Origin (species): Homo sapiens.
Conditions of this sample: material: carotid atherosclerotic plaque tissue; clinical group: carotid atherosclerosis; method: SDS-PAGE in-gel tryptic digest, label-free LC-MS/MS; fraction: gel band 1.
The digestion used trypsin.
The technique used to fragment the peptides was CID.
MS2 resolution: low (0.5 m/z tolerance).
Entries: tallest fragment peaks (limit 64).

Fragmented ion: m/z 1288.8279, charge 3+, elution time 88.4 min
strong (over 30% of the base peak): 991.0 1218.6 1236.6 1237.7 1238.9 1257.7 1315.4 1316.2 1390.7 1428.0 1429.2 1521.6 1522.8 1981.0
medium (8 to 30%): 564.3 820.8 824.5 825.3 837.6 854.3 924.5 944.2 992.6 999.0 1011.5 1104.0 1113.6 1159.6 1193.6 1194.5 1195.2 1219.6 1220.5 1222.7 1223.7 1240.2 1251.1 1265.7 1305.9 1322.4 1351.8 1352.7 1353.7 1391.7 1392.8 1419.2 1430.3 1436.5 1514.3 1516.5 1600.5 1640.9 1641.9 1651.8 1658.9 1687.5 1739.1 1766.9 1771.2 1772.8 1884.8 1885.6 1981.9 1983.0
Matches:
#1 DC(cam)DGGYRPSPLGDSC(cam)EDVDEC(cam)EDPQSSC(cam)LGGEC(pam)K	about even
Observed mass: 3863.462 Da
Fragment assignments: y5+ 564.3, b7+ 824.5, y7+ 837.6, y8+ 924.5, b18++ 991.0, y17++ 992.6, y9+ 1011.5, b20-H2O++ 1104.0, y20++ 1194.5, b11+ 1218.6, y11+ 1236.6, y11+ 13C 1237.7, b22++ or b12-H2O+ 1257.7, b23++ 1315.4, y12+ 1351.8, b13+ 1390.7, b13+ 13C 1391.7, b25++ 1428.0, b16+ 1766.9, b32++ 1772.8, y16+ 1884.8, y16+ 13C 1885.6, b18+ 1981.0, b18+ 13C 1981.9